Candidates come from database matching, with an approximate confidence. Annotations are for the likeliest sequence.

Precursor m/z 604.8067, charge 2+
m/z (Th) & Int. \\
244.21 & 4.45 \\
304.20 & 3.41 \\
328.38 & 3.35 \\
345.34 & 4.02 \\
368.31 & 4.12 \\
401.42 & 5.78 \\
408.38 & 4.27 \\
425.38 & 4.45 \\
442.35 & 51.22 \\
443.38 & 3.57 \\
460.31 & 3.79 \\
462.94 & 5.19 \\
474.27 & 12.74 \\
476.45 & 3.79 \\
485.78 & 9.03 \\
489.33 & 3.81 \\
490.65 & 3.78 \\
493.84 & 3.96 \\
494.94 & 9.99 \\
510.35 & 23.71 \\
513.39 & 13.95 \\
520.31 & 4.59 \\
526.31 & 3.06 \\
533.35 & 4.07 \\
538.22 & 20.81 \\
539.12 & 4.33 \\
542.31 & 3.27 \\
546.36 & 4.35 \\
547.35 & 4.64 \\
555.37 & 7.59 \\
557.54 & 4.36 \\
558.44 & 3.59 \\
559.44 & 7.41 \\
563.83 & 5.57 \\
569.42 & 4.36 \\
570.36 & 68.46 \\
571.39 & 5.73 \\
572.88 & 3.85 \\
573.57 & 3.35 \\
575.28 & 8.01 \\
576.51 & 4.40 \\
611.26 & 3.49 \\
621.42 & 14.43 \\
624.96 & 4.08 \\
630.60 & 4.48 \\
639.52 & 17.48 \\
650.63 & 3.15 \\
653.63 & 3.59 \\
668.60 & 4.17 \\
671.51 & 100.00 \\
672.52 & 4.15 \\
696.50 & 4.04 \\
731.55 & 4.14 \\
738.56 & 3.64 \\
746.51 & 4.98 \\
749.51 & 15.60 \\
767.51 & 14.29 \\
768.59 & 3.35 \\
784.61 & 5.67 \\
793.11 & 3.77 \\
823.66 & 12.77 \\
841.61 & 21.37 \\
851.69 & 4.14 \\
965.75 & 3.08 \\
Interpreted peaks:
345.34: y3
368.31: b3
442.35: y4
443.38: y4 isotope
494.94: y10^2
510.35: a5
513.39: y5
520.31: b5-H2O
538.22: b5
539.12: b5 isotope
570.36: y6
571.39: y6 isotope
621.42: b6-H2O
639.52: b6
671.51: y7
672.52: y7 isotope
696.50: b7
749.51: b8-H2O
767.51: b8 or y8-NH3
784.61: y8
823.66: y9-H2O
841.61: y9
Putative peptide: GYM(ox)GLTGAPGLR, 0.99
Modified residues: oxidation on M3; Matched intensity: 69%; Organism: Drosophila melanogaster; Precursor neutral mass: 1207.599 Da

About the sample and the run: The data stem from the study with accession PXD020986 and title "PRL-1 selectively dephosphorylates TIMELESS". Sample origin: Drosophila melanogaster. Conditions of this sample: strain: S2; material: cells, immunoprecipitated gel band. Proteins were proteolysed with trypsin. Which instrument and fragmentation? LTQ Orbitrap Elite and CID. Fragment m/z values are accurate only to about 0.5.